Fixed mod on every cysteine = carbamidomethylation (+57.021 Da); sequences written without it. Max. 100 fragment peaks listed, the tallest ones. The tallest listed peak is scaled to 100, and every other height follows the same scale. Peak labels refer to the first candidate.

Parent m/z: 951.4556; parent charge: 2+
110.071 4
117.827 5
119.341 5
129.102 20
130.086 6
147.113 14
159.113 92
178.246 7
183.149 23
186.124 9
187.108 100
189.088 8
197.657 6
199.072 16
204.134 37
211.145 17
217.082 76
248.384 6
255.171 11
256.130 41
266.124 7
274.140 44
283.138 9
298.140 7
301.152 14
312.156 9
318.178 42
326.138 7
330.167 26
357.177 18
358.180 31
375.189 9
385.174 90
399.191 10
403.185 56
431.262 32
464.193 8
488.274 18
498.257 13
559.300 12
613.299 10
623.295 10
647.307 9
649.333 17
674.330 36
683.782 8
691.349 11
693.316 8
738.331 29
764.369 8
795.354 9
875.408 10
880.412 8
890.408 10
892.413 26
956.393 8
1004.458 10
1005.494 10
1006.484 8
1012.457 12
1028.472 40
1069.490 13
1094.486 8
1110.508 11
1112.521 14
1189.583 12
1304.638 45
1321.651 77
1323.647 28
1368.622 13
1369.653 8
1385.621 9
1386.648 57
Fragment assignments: 187.108: b2 | 159.113: a2 | 385.174: b4-H2O | 217.082: internal SE | 1386.648: y11 | 403.185: b4 | 274.140: b3 | 318.178: y3 | 256.130: b3-H2O | 204.134: y2 | 431.262: y4 | 358.180: internal PIM[+15.9949] | 892.413: y7 | 330.167: internal SEL | 183.149: internal LP-CO | 129.102: y1-H2O | 211.145: internal LP | 649.333: y5 | 199.072: internal SE-H2O | 301.152: y3-NH3 | 147.113: y1 | 1112.521: y9-CH4SO | 498.257: b5-H2O | 1012.457: y8-NH3 | 1189.583: b11-CH4SO | 623.295: internal PIM[+15.9949]HQ | 375.189: a4 | 312.156: internal SEL-H2O | 186.124: y2-H2O | 189.088: internal SE-CO | 266.124: internal HQ | 130.086: y1-NH3 | 110.071: imm H
What it could be:
1. SVSELPIM[+15.9949]HQDW[+31.9898]LNGK, probability 85%
Theoretical neutral mass: 1900.8989 Da
Precursor mass error: -1.2 ppm
Bond coverage: 10 of 15
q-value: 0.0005
Precursor neutral mass: 1900.897 Da

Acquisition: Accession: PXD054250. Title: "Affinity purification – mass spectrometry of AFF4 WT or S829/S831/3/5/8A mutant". Sample: Homo sapiens. Sample details: strain: HEK293T; material: cells; treatment: insulin; dose: 100 nM; time: 30 min; extract: anti-FLAG immunoprecipitation. The proteins had been digested by trypsin. Acquired on Orbitrap Fusion Lumos. Where isotope peaks gave a fragment's charge, it was converted to its singly charged m/z.